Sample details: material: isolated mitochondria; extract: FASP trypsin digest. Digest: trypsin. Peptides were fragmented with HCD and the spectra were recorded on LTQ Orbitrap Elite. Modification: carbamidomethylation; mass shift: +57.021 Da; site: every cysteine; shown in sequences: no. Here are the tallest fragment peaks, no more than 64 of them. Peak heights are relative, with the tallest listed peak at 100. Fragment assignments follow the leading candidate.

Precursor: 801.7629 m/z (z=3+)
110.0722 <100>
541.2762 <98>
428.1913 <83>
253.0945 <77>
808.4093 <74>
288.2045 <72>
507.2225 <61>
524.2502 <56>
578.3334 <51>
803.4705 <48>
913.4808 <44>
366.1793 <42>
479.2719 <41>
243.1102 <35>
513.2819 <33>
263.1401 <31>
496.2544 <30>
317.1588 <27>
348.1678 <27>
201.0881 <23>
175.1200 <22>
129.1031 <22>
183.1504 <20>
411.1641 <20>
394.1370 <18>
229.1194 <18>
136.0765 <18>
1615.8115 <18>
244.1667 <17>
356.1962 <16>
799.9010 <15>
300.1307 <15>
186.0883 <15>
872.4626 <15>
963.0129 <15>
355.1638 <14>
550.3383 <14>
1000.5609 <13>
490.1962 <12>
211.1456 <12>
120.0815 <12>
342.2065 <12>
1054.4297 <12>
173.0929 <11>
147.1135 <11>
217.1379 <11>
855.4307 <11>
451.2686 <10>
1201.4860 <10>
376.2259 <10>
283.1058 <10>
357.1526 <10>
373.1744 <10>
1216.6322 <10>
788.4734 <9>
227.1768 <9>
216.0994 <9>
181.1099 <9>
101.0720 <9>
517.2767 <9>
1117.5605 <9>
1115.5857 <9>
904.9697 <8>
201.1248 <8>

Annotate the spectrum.
175.1200 is y1 +R, 288.2045 is y2 +L, 517.2767 is y4 +ND, 872.4626 is y7 +NQI, 1000.5609 is y8 +K, 1115.5857 is y9 +D, 1216.6322 is y10 +T, 1615.8115 is y14, 808.4093 is y14²⁺, 913.4808 is y16²⁺ +PL, 963.0129 is y17²⁺ +V, 253.0945 is b2 +HD, 366.1793 is b3 +L, 578.3334 is b5 +LV, 788.4734 is b7 +PL, 855.4307 is y7-NH3, 799.9010 is y14-NH3²⁺, 904.9697 is y16-NH3²⁺, 348.1678 is b3-H2O, 550.3383 is a5, 342.2065 is internal-DLL, 356.1962 is internal-NQI, 101.0720 is imm. Q, 110.0722 is imm. H

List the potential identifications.
HDLLVPLPSNTTDKNQINDLR
Posterior probability: 99%

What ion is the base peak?
The ion imm. H gives the peak at m/z 110.0722; it corresponds to the immonium ion of histidine.

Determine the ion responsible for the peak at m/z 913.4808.
Assignment for m/z 913.4808: y16²⁺, i.e. the last 16 residues (PLPSNTTDKNQINDLR), charge 2+.